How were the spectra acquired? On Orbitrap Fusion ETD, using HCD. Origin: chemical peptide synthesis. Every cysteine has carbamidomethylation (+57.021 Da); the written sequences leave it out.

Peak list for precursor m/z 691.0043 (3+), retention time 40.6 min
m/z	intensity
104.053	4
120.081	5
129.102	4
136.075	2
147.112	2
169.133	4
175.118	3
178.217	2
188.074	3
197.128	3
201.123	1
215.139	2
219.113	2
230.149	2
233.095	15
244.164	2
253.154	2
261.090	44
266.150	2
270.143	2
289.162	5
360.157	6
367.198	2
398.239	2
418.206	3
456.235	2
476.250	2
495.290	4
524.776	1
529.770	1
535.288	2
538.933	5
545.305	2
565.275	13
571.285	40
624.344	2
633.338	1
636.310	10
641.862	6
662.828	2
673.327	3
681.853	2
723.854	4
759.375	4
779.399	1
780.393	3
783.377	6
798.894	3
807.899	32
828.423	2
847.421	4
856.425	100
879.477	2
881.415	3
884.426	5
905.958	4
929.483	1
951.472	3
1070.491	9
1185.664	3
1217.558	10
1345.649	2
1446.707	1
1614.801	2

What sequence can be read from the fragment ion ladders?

At charge 3+, a precursor m/z of 691.0043 gives a neutral mass of 2069.991 Da.

Reading the y ions from the C-terminus, with water plus a proton (19.018) as the start:
y1 175.118: +156.100 = R
y2 289.162: +114.044 = N
y3 418.206: +129.044 = E
y4 565.275: +147.069 = F
y5 636.310: +71.035 = A
y6 783.377: +147.067 = F
y7 884.426: +101.049 = T
y(n) 1070.491: +186.065 = a gap that may be W, or A + D, or E + G (this step gives no order)
y(n) 1217.558: +147.067 = F
y(n) 1345.649: +128.091 = K
y(n) 1446.707: +101.058 = T
y(n) 1614.801: +168.094 = a gap that may be A + P (this step gives no order)
Step from the last y ion to MH+: 456.20 = an unassigned stretch

The b ions, taken from the N-terminus, build up from a proton (1.007):
b2 261.090: +260.083 = a gap that may be E + M (this step gives no order)
b3 360.157: +99.067 = V

The complement of y 1614.801 lies 97.05 from b 360.157: P

That gives (260.083 Da)VP(168.094 Da)TKF(186.065 Da)TFAFENR; these steps do not settle the rest.

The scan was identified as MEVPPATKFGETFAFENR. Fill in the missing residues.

- ME: calculated 260.083, observed 260.083
- PA: calculated 168.090, observed 168.094
- GE: calculated 186.064, observed 186.065
The peptide's calculated mass is 2069.988 Da.

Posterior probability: 0.99
Ion assignments: 104.053 immonium M | 120.081 immonium F | 169.133 VP-CO internal | 175.118 y1 | 197.128 VP internal | 219.113 FA internal | 230.149 TK internal | 233.095 a2 | 261.090 b2 | 266.150 PPA internal | 270.143 PAT internal | 289.162 y2 | 360.157 b3 | 367.198 PPAT internal | 398.239 PATK internal | 418.206 y3 | 495.290 PPATK internal | 529.770 b10^2 | 545.305 PATKF internal | 565.275 y4 | 571.285 y15^3 | 636.310 y5 | 673.327 y11^2 | 723.854 y12^2 | 759.375 y13^2 | 783.377 y6 | 798.894 y14-H2O^2 | 807.899 y14^2 | 847.421 y15-H2O^2 | 856.425 y15^2 | 884.426 y7 | 905.958 y16^2 | 1070.491 y9 | 1217.558 y10 | 1345.649 y11 | 1446.707 y12 | 1614.801 y14